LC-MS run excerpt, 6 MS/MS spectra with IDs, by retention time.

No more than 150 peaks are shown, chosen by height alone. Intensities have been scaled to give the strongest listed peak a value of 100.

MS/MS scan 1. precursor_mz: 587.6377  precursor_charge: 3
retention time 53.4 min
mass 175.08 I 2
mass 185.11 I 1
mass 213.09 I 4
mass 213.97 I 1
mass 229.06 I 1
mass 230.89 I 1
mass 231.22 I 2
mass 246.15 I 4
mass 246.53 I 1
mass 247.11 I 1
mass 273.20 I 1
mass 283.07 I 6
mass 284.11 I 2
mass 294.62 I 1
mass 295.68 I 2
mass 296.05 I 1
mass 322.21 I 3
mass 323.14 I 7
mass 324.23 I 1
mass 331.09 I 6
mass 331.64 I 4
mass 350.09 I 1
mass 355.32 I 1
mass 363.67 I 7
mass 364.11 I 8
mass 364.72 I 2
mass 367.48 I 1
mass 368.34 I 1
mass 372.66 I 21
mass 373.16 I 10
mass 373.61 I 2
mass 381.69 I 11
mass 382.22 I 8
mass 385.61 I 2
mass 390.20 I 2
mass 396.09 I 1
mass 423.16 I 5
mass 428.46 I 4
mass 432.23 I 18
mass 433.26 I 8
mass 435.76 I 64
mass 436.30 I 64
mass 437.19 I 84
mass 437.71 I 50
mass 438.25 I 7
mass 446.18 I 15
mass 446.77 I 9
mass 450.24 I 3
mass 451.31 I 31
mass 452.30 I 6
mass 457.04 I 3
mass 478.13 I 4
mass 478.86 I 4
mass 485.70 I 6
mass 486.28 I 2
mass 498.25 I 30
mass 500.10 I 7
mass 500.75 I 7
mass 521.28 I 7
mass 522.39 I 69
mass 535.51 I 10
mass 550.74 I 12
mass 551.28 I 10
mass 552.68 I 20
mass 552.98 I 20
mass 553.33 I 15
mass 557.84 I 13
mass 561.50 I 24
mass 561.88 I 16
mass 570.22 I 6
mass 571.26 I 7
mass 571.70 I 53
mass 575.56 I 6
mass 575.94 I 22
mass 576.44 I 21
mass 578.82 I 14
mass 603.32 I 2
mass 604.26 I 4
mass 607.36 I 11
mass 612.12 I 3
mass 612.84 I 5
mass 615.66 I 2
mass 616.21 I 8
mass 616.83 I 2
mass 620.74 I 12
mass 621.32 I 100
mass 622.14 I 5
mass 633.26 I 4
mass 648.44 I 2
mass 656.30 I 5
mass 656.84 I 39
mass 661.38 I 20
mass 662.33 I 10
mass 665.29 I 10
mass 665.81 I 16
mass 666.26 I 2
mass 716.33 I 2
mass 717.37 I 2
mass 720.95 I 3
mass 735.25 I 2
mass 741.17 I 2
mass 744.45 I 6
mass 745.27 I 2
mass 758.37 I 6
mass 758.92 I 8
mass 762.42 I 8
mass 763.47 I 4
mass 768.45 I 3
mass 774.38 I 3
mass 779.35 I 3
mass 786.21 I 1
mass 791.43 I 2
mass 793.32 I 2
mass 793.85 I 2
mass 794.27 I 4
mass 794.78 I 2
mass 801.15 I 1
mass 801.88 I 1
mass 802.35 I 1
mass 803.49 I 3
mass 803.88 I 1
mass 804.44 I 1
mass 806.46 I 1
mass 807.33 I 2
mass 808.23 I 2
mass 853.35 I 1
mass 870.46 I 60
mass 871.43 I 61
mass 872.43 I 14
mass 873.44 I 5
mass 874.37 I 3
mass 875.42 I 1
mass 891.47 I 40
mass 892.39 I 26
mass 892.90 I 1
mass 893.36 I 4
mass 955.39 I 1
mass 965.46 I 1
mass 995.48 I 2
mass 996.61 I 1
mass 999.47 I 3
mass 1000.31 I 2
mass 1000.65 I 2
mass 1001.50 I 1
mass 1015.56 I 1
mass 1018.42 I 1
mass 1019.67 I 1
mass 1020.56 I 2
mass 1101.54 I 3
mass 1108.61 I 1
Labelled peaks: y2 +AR (246.15) | y3 +W (432.23) | y6 +QGV (716.33) | y8 +PG (870.46) | y8^2 (435.76) | y9 +E (999.47) | y10^2 +T (550.74) | b5 (661.38) | b6 +T (762.42) | b7 +E (891.47) | b7^2 (446.18) | b11^2 (616.21) | b12^2 +V (665.81) | b6-H2O (744.45) | b7-H2O^2 (437.19) | b5 M+1 (662.33) | b6-H2O M+1 (745.27) | b6 M+1 (763.47) | b7 M+1 (892.39) | y9 M+1 (1000.31)
Putative IDs:
1. (+304.21)-GGNGATEPGQGVWAR [90%]
Molecular formula: C69[13C]7H118N22[15N]2O24 | Theoretical neutral mass: 1759.8926 Da | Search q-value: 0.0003 | Neutral mass: 1759.891 Da

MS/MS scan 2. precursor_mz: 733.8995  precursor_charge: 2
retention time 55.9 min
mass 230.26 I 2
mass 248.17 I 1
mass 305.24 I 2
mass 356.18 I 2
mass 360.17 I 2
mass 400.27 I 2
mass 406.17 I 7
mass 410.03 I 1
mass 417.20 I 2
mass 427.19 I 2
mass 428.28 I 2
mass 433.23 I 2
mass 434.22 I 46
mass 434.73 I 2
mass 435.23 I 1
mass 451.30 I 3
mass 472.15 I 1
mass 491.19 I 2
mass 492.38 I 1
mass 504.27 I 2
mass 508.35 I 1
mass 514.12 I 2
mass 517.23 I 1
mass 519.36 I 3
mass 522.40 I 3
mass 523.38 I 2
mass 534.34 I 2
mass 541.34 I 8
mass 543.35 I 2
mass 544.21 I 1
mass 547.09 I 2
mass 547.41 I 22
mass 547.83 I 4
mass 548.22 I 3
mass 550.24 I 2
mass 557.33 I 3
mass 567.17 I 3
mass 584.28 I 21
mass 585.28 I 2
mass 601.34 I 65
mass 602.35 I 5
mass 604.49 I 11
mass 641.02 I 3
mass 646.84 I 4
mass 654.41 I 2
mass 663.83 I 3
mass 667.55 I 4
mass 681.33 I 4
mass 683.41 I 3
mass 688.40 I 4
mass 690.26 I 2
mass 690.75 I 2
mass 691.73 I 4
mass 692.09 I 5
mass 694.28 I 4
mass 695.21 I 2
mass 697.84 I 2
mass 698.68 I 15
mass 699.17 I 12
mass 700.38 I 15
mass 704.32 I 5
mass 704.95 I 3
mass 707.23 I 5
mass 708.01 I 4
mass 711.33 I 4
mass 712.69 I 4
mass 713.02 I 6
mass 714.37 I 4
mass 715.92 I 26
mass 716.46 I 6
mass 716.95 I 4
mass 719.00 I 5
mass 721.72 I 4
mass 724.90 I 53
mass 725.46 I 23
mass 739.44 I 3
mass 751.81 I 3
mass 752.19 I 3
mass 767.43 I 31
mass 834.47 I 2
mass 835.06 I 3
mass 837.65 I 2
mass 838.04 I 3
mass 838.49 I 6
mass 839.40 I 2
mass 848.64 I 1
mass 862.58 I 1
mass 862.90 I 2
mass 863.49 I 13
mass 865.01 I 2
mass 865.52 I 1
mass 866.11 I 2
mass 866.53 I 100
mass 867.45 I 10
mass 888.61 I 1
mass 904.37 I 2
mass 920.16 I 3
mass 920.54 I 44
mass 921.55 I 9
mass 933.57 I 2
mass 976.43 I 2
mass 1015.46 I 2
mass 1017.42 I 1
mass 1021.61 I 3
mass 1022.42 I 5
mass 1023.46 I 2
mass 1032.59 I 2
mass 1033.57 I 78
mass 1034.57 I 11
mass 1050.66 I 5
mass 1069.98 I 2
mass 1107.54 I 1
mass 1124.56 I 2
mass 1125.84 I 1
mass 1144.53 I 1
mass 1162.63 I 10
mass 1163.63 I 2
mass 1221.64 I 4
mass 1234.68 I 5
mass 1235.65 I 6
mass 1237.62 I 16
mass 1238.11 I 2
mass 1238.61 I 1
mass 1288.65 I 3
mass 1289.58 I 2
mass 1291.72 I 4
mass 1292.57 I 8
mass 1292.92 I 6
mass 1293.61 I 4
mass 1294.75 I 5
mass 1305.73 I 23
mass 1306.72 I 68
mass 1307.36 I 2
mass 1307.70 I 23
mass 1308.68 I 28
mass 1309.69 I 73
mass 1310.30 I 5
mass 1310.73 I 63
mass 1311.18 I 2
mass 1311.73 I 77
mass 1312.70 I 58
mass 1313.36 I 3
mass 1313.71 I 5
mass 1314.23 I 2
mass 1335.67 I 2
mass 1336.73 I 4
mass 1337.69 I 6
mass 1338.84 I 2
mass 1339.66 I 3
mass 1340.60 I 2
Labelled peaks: y6 (601.34) | y7 +V (700.38) | y8 +Y (863.49) | y9 +G (920.54) | y10 +L (1033.57) | b1 +(+304.21)-E (434.22) | b2 +L (547.41) | b3 +G (604.49) | b4 +Y (767.43) | b5 +V (866.53) | b7 +PS (1050.66) | b9 +GN (1221.64) | b10 +A (1292.57) | y4-NH3 (400.27) | y6-NH3 (584.28) | y7-NH3 (683.41) | a2 (519.36) | a4 (739.44) | a5 (838.49) | parent-H2O^2 (724.90) | y6-NH3 M+1 (585.28) | y6 M+1 (602.35) | b5 M+1 (867.45) | y9 M+1 (921.55) | y10 M+1 (1034.57)
Putative IDs:
1. (+304.21)-ELGYVPSGNAR [99%]
Molecular formula: C58[13C]7H104N16[15N]2O20 | Theoretical neutral mass: 1465.7850 Da | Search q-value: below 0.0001 | Neutral mass: 1465.784 Da

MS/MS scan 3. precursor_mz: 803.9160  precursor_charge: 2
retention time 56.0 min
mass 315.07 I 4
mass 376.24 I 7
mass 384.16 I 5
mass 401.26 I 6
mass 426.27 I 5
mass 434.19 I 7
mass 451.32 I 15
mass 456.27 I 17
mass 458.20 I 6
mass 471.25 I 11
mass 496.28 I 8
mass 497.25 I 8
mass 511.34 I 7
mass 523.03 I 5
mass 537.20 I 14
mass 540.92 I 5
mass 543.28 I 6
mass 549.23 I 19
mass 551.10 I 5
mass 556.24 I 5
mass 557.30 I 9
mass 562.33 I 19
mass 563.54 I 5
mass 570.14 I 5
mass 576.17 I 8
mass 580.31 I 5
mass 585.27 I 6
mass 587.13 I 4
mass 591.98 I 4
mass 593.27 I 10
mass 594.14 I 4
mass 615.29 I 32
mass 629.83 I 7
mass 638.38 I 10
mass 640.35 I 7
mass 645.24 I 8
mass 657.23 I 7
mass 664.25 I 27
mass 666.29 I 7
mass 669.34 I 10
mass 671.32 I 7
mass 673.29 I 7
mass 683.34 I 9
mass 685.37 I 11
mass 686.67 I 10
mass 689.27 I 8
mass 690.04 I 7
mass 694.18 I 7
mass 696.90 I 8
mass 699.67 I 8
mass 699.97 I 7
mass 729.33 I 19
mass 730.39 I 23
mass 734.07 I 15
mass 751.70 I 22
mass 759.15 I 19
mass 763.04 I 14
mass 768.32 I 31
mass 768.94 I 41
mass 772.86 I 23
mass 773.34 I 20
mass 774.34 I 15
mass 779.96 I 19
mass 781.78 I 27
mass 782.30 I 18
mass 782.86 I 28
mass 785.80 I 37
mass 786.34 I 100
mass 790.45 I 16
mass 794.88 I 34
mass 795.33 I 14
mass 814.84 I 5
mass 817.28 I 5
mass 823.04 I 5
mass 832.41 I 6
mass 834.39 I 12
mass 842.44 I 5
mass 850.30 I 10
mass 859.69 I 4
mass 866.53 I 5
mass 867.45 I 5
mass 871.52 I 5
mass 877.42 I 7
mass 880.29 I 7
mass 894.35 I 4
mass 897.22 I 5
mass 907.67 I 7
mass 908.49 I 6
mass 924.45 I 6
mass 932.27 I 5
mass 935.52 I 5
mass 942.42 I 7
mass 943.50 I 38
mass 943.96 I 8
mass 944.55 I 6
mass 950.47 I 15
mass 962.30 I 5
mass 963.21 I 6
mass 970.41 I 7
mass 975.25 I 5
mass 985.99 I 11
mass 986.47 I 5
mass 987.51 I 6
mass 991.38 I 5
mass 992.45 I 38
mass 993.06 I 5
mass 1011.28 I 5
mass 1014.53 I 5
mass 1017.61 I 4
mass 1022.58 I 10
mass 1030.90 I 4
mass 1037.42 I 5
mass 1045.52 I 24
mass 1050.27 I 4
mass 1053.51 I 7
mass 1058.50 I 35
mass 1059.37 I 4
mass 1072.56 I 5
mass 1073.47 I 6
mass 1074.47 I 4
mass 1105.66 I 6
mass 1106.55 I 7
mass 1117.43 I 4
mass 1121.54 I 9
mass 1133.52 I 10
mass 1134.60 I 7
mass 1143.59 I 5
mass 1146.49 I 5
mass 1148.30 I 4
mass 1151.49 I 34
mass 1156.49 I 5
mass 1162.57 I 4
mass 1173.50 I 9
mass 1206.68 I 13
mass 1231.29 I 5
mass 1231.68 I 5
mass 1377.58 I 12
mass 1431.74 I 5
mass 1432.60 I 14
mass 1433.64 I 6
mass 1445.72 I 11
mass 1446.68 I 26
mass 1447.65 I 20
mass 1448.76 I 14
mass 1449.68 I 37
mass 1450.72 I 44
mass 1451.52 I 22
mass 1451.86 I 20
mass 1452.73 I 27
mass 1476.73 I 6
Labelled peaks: y3 +PER (401.26) | y5 +IT (615.29) | y9 (1045.52) | y11 +AD (1231.68) | b1 +(+304.21)-A (376.24) | b3 +AD (562.33) | b6 +SVE (877.42) | b7 +D (992.45) | b8 +I (1105.66) | b9 +T (1206.68) | b11 +PE (1432.60) | y3-NH3 (384.16) | y6 or b5-H2O (730.39) | parent-H2O^2 (794.88) | b11 M+1 (1433.64)
Putative IDs:
1. (+304.21)-AADSVEDITPER [90%]
Molecular formula: C61[13C]7H112N16[15N]2O26 | Theoretical neutral mass: 1605.8171 Da | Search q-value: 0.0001 | Neutral mass: 1605.817 Da

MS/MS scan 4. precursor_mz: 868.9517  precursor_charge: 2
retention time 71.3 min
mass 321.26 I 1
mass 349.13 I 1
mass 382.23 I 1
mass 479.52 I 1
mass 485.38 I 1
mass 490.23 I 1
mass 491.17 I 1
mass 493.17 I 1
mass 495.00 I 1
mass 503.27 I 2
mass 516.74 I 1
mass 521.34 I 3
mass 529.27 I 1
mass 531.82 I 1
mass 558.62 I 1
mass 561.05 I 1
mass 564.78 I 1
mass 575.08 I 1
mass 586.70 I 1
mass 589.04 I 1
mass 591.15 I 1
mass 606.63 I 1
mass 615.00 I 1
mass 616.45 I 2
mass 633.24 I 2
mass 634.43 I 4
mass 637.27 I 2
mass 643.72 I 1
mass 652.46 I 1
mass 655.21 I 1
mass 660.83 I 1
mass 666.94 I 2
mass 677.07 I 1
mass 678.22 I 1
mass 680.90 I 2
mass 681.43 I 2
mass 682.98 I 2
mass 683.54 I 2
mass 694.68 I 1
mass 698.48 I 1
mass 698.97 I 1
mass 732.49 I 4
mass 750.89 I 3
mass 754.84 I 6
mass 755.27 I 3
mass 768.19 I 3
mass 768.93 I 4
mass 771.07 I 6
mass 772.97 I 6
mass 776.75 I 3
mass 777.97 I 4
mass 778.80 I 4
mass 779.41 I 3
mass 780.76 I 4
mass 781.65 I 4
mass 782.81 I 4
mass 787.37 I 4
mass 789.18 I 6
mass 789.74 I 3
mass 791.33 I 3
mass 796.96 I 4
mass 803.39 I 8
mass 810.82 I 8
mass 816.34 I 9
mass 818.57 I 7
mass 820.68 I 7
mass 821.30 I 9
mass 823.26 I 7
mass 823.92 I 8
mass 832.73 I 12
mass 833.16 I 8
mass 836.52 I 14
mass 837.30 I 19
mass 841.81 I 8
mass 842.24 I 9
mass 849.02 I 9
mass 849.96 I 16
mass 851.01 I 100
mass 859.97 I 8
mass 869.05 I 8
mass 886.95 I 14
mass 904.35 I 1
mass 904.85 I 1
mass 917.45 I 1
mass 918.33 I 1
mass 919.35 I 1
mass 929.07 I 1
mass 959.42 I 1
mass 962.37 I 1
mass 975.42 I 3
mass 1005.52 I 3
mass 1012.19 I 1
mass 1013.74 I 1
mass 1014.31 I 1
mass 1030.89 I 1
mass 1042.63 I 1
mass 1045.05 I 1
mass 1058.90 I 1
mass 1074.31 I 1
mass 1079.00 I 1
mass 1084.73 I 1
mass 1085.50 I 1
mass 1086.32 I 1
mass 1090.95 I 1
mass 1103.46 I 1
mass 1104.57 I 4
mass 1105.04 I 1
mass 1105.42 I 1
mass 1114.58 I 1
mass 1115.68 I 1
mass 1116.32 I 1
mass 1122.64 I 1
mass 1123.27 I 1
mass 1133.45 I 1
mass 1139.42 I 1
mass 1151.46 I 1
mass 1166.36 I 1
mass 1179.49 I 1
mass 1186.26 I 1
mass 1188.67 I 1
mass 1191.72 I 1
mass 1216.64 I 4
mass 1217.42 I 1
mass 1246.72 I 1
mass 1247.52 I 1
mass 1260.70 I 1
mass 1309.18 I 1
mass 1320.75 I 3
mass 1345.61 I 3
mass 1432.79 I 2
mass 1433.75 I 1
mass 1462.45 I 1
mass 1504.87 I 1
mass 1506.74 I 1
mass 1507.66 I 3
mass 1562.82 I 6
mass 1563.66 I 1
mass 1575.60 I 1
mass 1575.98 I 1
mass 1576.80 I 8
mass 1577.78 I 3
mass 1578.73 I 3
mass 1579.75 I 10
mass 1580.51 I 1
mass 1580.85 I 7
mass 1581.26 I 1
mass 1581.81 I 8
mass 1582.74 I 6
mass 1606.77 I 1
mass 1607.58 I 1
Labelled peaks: y5 (633.24) | y6 +V (732.49) | y8 +NE (975.42) | y10 +LQ (1216.64) | y11 +E (1345.61) | b2 +(+304.21)-SE (521.34) | b3 +L (634.43) | b6 +QNE (1005.52) | b7 +V (1104.57) | b9 +SE (1320.75) | b11 +LE (1562.82) | b2-H2O (503.27) | parent-H2O^2 (859.97) | b11 M+1 (1563.66)
Putative IDs:
1. (+304.21)-SELQNEVSELER [90%]
Molecular formula: C66[13C]7H122N18[15N]2O28 | Theoretical neutral mass: 1735.8913 Da | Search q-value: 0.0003 | Neutral mass: 1735.889 Da

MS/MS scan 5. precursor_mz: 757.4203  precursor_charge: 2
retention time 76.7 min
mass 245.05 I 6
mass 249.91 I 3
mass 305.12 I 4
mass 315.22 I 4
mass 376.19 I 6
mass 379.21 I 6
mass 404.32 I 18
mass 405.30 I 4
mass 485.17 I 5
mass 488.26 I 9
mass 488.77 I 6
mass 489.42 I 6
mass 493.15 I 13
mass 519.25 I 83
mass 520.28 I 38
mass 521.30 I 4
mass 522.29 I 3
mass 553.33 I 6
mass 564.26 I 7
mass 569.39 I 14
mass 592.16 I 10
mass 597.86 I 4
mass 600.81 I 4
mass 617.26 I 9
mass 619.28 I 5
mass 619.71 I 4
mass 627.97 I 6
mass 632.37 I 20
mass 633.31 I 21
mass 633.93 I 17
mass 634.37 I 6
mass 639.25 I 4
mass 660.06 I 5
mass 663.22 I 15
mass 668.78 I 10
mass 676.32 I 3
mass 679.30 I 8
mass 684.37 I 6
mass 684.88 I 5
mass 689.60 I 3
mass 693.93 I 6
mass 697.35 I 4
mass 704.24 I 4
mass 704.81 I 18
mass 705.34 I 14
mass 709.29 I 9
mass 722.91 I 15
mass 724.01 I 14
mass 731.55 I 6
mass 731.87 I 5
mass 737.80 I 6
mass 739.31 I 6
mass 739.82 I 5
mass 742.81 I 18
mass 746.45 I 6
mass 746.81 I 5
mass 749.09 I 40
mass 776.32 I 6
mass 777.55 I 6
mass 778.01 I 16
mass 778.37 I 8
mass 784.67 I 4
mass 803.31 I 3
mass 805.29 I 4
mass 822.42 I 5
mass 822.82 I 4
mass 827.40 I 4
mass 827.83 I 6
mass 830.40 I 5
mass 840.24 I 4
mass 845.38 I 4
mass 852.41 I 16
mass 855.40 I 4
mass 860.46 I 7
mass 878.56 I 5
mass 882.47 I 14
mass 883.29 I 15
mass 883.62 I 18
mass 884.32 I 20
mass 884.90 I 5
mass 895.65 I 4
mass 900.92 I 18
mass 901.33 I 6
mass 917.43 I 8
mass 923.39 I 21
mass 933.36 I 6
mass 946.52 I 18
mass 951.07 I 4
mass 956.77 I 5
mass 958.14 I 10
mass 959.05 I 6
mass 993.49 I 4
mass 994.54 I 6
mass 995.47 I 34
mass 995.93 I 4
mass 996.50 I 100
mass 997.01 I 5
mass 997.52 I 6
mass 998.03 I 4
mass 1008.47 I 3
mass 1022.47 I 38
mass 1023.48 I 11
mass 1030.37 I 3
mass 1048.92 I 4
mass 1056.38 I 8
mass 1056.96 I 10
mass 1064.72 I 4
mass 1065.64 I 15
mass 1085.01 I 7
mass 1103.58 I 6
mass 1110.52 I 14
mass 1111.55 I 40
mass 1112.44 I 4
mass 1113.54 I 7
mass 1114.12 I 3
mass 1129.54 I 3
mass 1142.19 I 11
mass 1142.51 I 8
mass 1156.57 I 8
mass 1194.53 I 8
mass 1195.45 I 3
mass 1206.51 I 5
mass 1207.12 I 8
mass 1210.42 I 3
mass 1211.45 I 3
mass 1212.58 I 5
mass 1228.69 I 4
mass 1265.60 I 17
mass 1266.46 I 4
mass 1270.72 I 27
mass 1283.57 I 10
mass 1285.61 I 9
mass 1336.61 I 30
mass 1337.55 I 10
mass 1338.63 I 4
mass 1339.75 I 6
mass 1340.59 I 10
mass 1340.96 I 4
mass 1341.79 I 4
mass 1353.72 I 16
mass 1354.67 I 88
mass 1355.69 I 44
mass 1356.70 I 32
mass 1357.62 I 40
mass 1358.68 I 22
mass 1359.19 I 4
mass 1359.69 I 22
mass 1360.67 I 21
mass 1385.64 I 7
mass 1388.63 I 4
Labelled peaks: y5 (684.37) | y7 +PT (882.47) | y8 +L (995.47) | y9 +D (1110.52) | b1 +(+304.21)-V (404.32) | b2 +D (519.25) | b3 +L (632.37) | b5 +PT (830.40) | b6 +Y (993.49) | b9 +AFQ (1339.75) | a1 (376.19) | b1 M+1 (405.30) | b2 M+1 (520.28)
Putative IDs:
1. (+304.21)-VDLPTYAFQR [90%]
Molecular formula: C64[13C]7H109N15[15N]2O19 | Theoretical neutral mass: 1512.8261 Da | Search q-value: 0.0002 | Neutral mass: 1512.826 Da

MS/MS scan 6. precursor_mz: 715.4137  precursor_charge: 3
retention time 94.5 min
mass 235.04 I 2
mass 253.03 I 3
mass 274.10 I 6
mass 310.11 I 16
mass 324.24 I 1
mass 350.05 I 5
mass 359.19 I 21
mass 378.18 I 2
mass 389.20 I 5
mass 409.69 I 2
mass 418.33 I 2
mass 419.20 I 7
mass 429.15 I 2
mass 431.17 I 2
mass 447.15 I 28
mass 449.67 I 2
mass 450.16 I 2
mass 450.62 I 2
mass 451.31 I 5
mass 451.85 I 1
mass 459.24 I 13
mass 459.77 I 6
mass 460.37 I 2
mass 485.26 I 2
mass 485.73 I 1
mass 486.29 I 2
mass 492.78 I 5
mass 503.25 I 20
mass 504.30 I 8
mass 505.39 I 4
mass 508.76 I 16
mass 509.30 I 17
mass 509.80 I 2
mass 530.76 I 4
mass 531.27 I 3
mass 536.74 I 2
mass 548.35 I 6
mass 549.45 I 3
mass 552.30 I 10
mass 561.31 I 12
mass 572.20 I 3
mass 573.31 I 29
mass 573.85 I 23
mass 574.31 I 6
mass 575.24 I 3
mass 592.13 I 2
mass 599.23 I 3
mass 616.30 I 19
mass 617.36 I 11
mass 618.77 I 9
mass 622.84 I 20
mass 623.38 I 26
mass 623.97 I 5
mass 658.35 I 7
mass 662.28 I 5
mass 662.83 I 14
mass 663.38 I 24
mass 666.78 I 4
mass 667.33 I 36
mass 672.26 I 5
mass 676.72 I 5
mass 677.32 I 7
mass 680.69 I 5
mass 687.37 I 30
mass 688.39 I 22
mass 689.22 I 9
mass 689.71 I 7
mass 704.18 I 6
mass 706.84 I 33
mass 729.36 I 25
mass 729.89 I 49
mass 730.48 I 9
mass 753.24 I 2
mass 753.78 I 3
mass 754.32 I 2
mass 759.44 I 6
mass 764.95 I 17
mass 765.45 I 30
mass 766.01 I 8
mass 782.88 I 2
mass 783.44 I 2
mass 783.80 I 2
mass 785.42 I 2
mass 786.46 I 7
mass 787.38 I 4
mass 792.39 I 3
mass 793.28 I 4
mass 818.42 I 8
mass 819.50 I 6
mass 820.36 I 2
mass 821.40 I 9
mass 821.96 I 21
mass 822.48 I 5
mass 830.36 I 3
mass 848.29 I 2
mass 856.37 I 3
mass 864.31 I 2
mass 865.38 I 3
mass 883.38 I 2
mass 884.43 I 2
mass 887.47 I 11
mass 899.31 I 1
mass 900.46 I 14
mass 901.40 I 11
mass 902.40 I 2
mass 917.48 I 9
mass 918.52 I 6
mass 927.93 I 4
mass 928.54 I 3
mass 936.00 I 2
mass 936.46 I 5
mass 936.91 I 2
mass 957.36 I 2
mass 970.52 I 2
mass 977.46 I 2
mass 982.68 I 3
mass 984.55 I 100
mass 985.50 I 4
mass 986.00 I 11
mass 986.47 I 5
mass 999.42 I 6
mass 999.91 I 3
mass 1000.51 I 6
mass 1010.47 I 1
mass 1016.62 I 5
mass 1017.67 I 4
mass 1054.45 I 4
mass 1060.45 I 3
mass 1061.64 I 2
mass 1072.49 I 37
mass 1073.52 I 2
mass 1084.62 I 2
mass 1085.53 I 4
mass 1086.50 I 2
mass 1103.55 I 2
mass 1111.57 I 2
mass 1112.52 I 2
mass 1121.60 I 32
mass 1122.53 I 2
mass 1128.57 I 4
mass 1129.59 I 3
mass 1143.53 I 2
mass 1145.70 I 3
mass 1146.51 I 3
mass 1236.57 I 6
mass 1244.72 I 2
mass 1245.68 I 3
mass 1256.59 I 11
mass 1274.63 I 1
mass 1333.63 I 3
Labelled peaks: y2 +VR (274.10) | y3 +D (389.20) | y4 +N (503.25) | y5 +I (616.30) | y6 +A (687.37) | y7 +V (786.46) | y8 +N (900.46) | y10 +EV (1128.57) | b5 (818.42) | b6 +V (917.48) | b7 +V (1016.62) | b8 +E (1145.70) | b8^2 (573.31) | b9^2 +V (622.84) | b11^2 +NV (729.89) | b12^2 +A (765.45) | b13^2 +I (821.96) | b16^2 +NDV (986.00) | a3 (548.35) | y4 M+1 (504.30) | y7 M+1 (787.38) | b5 M+1 (819.50) | b6 M+1 (918.52) | b7 M+1 (1017.67) | y10 M+1 (1129.59)
Putative IDs:
1. (+304.21)-ITGLEVVEVNVAINDVR [90%]
Molecular formula: C88[13C]7H163N23[15N]2O30 | Theoretical neutral mass: 2143.2173 Da | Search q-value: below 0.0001 | Neutral mass: 2143.219 Da

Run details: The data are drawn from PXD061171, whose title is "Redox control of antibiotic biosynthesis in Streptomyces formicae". Sample: Streptomyces formicae. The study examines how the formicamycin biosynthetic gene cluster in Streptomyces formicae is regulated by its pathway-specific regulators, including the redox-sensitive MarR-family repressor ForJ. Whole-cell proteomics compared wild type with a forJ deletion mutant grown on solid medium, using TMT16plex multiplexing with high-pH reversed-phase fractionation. Conditions of this sample: material: whole-cell biomass; medium: SFM agar; time: 5 days growth. Enzyme: trypsin. The measurements used Orbitrap Eclipse as the mass spectrometer and CID for fragmentation. Fragment tolerance: 0.5 m/z.